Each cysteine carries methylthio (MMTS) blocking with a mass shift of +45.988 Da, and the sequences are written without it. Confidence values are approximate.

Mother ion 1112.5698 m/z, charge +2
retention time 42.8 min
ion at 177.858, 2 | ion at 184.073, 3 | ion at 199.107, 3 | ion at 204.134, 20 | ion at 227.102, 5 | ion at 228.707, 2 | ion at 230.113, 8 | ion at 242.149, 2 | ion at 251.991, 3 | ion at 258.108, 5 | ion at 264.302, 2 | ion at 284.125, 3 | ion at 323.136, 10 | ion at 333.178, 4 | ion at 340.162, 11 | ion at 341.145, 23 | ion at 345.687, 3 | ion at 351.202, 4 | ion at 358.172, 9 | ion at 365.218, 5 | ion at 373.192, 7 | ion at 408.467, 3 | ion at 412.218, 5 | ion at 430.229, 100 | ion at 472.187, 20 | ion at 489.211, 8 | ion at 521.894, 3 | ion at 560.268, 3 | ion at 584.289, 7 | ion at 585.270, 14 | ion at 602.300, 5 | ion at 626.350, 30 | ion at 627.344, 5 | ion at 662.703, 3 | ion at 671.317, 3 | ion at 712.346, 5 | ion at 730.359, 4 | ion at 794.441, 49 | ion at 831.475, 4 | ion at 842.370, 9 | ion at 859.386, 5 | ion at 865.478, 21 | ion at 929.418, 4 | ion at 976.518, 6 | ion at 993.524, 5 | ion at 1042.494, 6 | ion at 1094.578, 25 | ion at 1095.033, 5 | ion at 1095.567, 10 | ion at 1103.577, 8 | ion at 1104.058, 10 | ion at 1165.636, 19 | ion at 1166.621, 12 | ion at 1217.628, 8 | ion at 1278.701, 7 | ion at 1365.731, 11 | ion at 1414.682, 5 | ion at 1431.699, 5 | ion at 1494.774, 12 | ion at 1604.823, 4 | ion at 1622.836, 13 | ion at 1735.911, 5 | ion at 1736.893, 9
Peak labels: 204.13: y2 +GK | 333.18: y3 +E | 430.23: y4 +P | 626.35: y6 +PV | 794.44: y8 +PA | 865.48: y9 +A | 993.52: y10 +Q | 1094.58: y11 +T | 1165.64: y12 +A | 1278.70: y13 +L | 1365.73: y14 +S | 1494.77: y15 +E | 1622.84: y16 +Q | 1735.91: y17 +L | 230.11: b2 +QT | 358.17: b3 +Q | 489.21: b4 +M | 602.30: b5 +L | 730.36: b6 +Q | 859.39: b7 +E | 412.22: y4-H2O | 976.52: y10-NH3 | 1604.82: y16-H2O | 340.16: b3-H2O | 341.15: b3-NH3 | 472.19: b4-NH3 | 584.29: b5-H2O | 585.27: b5-NH3 | 712.35: b6-H2O | 842.37: b7-NH3 | 1042.49: b9-NH3 | 1103.58: prec-H2O 2+ | 1104.06: prec-NH3 2+ | 199.11: int(PE-CO) | 227.10: int(PE) | 242.15: int(LQ) | 258.11: int(QE) | 284.13: int(PEG) | 365.22: int(PAPV) | 373.19: int(QML)
Candidates, best first:
1. QTQMLQESLATQAPAPVPEGK (0.99)
Mods: none
Molecular formula: C95H158N26O33S
Explained intensity: 83%
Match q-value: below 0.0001
From protein: LOW QUALITY PROTEIN: titin (LOC103524768, A0A3Q0IN52)
Organism: Diaphorina citri
Order not fixed by the main ion series: Q1-T2, P14-A15, P16-V17, G20-K21

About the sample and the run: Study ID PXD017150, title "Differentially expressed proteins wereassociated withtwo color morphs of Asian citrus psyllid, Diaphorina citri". Organism: Diaphorina citri. The enzyme used for digestion was trypsin. The data come from Q Exactive.